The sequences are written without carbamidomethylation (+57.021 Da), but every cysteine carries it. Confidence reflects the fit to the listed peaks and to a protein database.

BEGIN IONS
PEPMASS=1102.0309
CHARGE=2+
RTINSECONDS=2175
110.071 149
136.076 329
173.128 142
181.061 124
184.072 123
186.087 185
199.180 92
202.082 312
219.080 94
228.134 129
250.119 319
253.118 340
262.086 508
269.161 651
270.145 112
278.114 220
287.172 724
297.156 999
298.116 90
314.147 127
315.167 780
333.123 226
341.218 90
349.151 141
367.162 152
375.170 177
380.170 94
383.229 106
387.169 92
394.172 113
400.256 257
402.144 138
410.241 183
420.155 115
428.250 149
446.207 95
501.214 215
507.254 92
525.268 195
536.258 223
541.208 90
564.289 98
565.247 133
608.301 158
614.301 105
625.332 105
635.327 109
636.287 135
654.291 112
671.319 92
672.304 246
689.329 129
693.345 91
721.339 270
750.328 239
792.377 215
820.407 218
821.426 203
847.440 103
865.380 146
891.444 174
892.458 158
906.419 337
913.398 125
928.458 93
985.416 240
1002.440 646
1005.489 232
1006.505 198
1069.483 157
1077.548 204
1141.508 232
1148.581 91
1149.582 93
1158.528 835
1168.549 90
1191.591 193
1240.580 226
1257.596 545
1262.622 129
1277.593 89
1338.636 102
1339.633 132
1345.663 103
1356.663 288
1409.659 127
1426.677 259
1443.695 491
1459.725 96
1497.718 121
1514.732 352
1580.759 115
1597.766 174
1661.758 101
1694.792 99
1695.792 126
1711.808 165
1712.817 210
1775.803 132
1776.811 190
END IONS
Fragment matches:
mz,ion
253.12,y2 +YA
367.16,y3 +N
865.38,y9
1002.44,y10 +H
1158.53,y12 +GV
1257.60,y13 +V
1356.66,y14 +V
1443.70,y15 +S
1514.73,y16 +A
1661.76,y17 +M[Oxidation]
1775.80,y18 +N
202.08,b3 +GGS
315.17,b4 +I
428.25,b5 +I
689.33,b7 +NM[Oxidation]
349.15,y3-H2O
985.42,y10-NH3
1141.51,y12-NH3
1240.58,y13-NH3
1339.63,y14-NH3
1426.68,y15-NH3
1497.72,y16-NH3
1597.77,y17-CH4SO
1711.81,y18-CH4SO
184.07,b3-H2O
297.16,b4-H2O
410.24,b5-H2O
525.27,b6-NH3
625.33,b7-CH4SO
671.32,b7-H2O
672.30,b7-NH3
928.46,b10-H2O
287.17,a4
400.26,a5
186.09,internal NA
219.08,internal M[Oxidation]A
228.13,internal IN
250.12,internal NY-CO
262.09,internal NM[Oxidation]
278.11,internal NY
314.15,internal QAN
333.12,internal NM[Oxidation]A
341.22,internal IIN
375.17,internal INM[Oxidation]
380.17,internal HGNA
420.16,internal NM[Oxidation]AS
446.21,internal INM[Oxidation]A
110.07,imm. H
136.08,imm. Y
1712.82,y18-CH4SO isotope
1776.81,y18 isotope
ID: GGSIINM[Oxidation]ASVVGVHGNAGQANYA - almost certain
Formula: C92H147N29O32S
Calculated monoisotopic mass: 2202.0488 Da
Error: -0.7 ppm
From protein: 3-oxoacyl-[acyl-carrier-protein] reductase (fabG, A0A0H5BA35)
Precursor neutral mass: 2202.047 Da
Cleavage: one end was not made by the enzyme

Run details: The analysed material came from Prevotella intermedia ATCC 25611 = DSM 20706. Sample details: strain: ATCC 25611. Cleaved with trypsin. Mass spectrometer used: Orbitrap Fusion Lumos.